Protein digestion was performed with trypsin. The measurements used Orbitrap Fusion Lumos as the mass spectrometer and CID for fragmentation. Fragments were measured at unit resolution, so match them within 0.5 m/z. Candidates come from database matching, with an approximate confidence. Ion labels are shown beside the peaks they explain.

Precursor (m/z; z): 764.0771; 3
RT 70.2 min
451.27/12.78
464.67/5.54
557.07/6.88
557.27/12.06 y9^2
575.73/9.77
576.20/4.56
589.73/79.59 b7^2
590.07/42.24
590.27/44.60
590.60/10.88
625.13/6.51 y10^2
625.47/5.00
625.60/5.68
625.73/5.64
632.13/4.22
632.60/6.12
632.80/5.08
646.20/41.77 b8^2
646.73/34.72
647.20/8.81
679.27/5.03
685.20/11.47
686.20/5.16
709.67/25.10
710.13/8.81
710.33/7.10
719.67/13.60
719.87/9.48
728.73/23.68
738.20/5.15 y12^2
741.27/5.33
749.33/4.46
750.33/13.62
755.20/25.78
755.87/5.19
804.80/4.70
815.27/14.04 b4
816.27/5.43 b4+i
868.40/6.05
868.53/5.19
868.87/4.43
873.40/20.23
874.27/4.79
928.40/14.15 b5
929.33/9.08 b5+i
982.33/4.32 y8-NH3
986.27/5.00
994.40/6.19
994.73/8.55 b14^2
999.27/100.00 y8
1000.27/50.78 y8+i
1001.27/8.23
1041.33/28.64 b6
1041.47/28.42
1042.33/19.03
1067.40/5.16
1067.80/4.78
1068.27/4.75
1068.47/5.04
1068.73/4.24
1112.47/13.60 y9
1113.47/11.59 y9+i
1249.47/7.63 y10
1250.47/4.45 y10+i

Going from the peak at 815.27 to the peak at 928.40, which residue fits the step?
With a residue mass of 113.08, leucine or isoleucine (L/I) matches the gap of 113.13.

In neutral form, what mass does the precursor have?
2289.209 Da, the result of (m/z minus 1.00728) times 3.

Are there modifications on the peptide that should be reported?
Yes. To report: a TMTpro tag on the N-terminus.

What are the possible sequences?
[TMTpro]-AFYEILHLPNLNEEQR, probability 99%

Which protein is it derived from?
Immunoglobulin G-binding protein A (spa, P38507, Staphylococcus aureus), residues 223 to 238.

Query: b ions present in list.
b4, b5, b6, b7, b8 and b14.